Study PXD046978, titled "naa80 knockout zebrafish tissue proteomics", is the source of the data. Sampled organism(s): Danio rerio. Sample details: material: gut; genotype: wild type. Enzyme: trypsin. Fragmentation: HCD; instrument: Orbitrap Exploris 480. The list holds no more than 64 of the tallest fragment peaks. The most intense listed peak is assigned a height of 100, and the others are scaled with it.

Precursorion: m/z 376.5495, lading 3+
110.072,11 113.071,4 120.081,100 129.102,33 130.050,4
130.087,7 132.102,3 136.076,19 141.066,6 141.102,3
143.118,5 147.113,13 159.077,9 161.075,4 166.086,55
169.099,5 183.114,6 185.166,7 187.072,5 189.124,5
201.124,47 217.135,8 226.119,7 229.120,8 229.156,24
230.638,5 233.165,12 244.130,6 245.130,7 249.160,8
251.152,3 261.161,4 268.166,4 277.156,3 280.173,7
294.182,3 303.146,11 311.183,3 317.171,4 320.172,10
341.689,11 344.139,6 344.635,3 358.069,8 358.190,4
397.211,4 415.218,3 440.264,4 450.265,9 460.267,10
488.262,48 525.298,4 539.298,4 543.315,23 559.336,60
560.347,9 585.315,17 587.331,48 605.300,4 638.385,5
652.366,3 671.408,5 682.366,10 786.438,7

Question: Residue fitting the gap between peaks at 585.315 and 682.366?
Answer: Difference 97.051, in line with proline (P) (residue mass 97.053).

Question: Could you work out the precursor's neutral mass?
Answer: 1126.627 Da; that is (m/z − 1.00728) times 3.

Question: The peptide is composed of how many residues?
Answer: A total of 10 residues.

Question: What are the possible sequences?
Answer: DLLDKPGLEK
Estimated probability: 0.99
Competing matches: none close

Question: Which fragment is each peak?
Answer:
147.113,y1 +K
543.315,y5
671.408,y6 +K
786.438,y7 +D
450.265,y8^2+ +L
229.120,b2 +DL
585.315,b5 +LDK
682.366,b6 +P
341.689,b6^2+
129.102,y1-H2O
130.087,y1-NH3
525.298,y5-H2O
201.124,a2
268.166,internal PGL
397.211,internal PGLE